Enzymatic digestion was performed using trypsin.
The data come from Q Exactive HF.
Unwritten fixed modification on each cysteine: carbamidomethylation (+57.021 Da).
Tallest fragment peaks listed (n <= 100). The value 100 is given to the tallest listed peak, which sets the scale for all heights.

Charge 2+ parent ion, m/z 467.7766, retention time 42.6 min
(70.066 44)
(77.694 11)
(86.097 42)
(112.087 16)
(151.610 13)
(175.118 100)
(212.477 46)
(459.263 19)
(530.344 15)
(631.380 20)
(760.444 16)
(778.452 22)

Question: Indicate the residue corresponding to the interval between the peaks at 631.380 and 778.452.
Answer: The residue matching the gap of 147.072 is phenylalanine (F), residue mass 147.068.

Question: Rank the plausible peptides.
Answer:
1. RFILTER | almost certain

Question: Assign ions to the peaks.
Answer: 175.118 y1; 631.380 y5; 778.452 y6; 530.344 b4; 760.444 b6; 459.263 p-NH3^2+; 86.097 L/I immonium; 112.087 R-NH3 immonium

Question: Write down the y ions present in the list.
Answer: y1, y5 and y6.